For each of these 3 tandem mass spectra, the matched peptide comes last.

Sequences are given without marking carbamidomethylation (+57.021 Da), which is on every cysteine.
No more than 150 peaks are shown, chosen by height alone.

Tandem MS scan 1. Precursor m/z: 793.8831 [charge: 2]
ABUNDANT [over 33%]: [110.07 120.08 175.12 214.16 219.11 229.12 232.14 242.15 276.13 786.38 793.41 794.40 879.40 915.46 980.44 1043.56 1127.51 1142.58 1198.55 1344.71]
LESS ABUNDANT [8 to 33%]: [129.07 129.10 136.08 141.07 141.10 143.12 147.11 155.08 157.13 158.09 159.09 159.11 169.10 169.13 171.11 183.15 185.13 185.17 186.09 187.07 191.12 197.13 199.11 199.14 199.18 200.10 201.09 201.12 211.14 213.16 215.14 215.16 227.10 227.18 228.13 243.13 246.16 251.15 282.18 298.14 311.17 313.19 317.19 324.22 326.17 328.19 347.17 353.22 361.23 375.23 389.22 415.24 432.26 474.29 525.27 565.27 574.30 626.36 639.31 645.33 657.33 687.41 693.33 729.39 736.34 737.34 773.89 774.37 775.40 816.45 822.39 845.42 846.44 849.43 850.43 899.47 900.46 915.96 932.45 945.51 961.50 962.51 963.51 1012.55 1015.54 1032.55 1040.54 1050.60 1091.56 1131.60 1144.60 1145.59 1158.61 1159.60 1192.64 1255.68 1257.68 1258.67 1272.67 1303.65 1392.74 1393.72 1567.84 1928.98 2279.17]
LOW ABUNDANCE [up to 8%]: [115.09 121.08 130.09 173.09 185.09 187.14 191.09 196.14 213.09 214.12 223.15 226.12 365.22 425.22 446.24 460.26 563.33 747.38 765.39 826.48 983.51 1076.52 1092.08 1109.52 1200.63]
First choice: FAGLAFTGEGAFADGR - 99%
Cleavages seen: 12 of 15
Protein's organism: Streptomyces rimosus
Fragment annotation:
| m/z | ion |
|---|---|
| 120.08 | imm F |
| 121.08 | imm F M+1 |
| 158.09 | y1-17 |
| 175.12 | y1 |
| 191.12 | a2 |
| 219.11 | b2 |
| 232.14 | y2 |
| 242.15 | int AGL |
| 276.13 | b3 |
| 313.19 | int AGLA |
| 347.17 | y3 |
| 361.23 | a4 |
| 389.22 | b4 |
| 432.26 | a5 |
| 460.26 | b5 |
| 565.27 | y5 |
| 693.33 | y7 |
| 747.38 | b8-18 |
| 765.39 | b8 |
| 879.40 | y9 |
| 980.44 | y10 |
| 1109.52 | y11-18 |
| 1127.51 | y11 |
| 1198.55 | y12 |

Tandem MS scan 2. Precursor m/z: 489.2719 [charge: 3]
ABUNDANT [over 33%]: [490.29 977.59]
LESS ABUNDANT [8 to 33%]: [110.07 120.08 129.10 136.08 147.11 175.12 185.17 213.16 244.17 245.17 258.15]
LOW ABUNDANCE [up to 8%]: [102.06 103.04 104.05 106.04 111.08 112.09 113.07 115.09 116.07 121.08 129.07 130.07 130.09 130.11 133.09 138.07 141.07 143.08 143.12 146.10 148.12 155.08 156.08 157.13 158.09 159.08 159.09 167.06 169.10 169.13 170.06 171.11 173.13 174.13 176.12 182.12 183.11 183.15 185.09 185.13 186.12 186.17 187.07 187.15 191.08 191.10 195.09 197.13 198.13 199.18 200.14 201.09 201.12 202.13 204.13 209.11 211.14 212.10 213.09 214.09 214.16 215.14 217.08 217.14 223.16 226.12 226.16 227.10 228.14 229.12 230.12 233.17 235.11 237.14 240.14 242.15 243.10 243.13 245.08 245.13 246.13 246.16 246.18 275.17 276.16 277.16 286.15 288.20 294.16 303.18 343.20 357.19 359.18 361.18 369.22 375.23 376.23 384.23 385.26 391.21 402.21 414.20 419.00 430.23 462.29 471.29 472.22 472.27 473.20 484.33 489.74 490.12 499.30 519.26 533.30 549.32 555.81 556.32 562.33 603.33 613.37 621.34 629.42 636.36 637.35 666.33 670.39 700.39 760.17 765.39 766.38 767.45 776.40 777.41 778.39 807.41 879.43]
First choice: IAASAAVDPGEVIPR - 90%
Cleavages seen: 8 of 14
Protein's organism: Streptomyces rimosus
Fragment annotation:
| m/z | ion |
|---|---|
| 102.06 | imm E |
| 112.09 | imm R-17 |
| 157.13 | a2 |
| 158.09 | y1-17 |
| 175.12 | y1 |
| 176.12 | y1 M+1 |
| 185.13 | b2 |
| 343.20 | b4 |
| 384.23 | y7^2+ |
| 385.26 | y3 |
| 484.33 | y4 |
| 613.37 | y5 |
| 670.39 | y6 |
| 767.45 | y7 |

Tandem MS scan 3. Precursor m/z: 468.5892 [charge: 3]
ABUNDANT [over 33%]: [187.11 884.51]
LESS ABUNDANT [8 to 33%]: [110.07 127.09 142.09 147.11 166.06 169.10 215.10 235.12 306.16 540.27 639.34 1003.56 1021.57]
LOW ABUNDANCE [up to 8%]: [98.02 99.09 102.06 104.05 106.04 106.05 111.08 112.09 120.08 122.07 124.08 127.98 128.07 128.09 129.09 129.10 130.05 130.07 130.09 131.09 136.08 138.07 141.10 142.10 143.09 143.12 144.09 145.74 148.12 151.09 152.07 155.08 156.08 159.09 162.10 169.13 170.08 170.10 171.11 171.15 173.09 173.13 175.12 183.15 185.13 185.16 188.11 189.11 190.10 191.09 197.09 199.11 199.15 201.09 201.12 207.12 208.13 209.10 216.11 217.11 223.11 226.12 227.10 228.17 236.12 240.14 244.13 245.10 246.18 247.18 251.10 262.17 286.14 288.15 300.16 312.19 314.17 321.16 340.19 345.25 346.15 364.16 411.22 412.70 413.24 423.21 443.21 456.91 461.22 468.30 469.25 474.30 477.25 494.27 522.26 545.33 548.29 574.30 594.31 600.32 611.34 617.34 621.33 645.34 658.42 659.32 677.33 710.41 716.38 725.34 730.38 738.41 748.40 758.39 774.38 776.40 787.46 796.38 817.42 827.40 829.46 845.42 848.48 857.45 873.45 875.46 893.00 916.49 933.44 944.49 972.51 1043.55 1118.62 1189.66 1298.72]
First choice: DVAPHPELAEVVK - 99%
Cleavages seen: 11 of 12
Protein's organism: Streptomyces rimosus
Fragment annotation:
| m/z | ion |
|---|---|
| 102.06 | imm E |
| 110.07 | imm H |
| 111.08 | imm H M+1 |
| 129.10 | y1-18 |
| 130.09 | y1-17 |
| 131.09 | y1-17 M+1 |
| 141.10 | int AP-28 |
| 142.10 | int AP-28 M+1 |
| 143.12 | int VA-28 |
| 147.11 | y1 |
| 148.12 | y1 M+1 |
| 169.10 | int AP |
| 170.10 | int AP M+1 |
| 171.11 | int VA |
| 171.15 | int VV-28 |
| 173.09 | int AE-28 |
| 173.13 | y3^2+ |
| 185.13 | int LA |
| 187.11 | a2 |
| 188.11 | a2 M+1 |
| 197.09 | b2-18 |
| 199.11 | int PE-28 |
| 199.15 | int VV |
| 201.09 | int AE |
| 207.12 | int PH-28 |
| 208.13 | int PH-28 M+1 |
| 215.10 | b2 |
| 216.11 | b2 M+1 |
| 217.11 | b2 M+2 |
| 227.10 | int PE |
| 228.17 | y2-18 |
| 235.12 | int PH |
| 236.12 | int PH M+1 |
| 246.18 | y2 |
| 247.18 | y2 M+1 |
| 286.14 | b3 |
| 300.16 | int AEV |
| 306.16 | int APH |
| 314.17 | int ELA |
| 340.19 | int PEL |
| 345.25 | y3 |
| 346.15 | int HPE-18 |
| 364.16 | int HPE |
| 411.22 | int PELA |
| 413.24 | int LAEV |
| 461.22 | int PHPE |
| 474.30 | y4 |
| 540.27 | int PELAE |
| 545.33 | y5 |
| 574.30 | int PHPEL |
| 639.34 | int PELAEV |
| 645.34 | int PHPELA |
| 658.42 | y6 |
| 787.46 | y7 |
| 884.51 | y8 |
| 1003.56 | y9-18 |
| 1021.57 | y9 |
| 1118.62 | y10 |
| 1189.66 | y11 |

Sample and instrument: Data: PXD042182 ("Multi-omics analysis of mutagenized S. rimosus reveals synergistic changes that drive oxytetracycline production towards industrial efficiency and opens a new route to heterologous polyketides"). This one is from Streptomyces rimosus subsp. rimosus. Protease used: trypsin. Recorded on Q Exactive HF. Fragment m/z values are singly charged equivalents where a charge could be assigned, and as recorded otherwise.